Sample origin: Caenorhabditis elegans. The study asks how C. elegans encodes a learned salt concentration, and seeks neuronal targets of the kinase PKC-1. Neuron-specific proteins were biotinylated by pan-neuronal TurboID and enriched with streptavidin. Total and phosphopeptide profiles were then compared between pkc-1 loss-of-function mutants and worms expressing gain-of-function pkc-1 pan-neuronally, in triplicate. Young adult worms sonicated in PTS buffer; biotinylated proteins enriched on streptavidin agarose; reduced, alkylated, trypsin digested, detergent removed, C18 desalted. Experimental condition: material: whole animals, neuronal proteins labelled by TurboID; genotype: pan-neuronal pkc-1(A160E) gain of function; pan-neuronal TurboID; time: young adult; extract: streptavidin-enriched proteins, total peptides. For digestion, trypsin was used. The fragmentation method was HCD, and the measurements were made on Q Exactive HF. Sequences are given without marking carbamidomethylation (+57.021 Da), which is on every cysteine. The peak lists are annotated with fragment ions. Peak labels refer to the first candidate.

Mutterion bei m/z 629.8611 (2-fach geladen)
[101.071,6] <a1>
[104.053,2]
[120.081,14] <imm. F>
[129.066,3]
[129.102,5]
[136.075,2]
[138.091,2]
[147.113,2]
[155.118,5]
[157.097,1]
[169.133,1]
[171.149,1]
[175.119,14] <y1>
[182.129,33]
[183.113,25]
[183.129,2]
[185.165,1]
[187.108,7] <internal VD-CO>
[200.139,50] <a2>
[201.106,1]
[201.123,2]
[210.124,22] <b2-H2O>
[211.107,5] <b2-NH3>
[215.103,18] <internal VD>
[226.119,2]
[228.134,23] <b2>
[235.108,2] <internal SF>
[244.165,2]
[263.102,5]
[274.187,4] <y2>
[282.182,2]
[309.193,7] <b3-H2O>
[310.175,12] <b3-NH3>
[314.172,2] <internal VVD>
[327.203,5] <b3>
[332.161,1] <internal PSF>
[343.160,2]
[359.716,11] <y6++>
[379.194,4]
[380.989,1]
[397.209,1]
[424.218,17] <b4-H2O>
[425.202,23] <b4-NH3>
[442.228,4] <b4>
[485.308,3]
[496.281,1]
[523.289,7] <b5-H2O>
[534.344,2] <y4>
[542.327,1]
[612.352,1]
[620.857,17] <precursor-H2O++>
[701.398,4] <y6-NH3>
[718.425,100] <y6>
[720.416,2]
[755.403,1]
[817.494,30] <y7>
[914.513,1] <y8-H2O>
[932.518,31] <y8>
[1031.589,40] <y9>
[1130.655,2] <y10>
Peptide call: QVVDVPSFIVR [99%]
PTMs: none | Chemical formula: C58H95N15O16 | Matched intensity: 80% | Cleavages seen: 8 of 10 | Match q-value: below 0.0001 | Precursor neutral mass: 1257.708 Da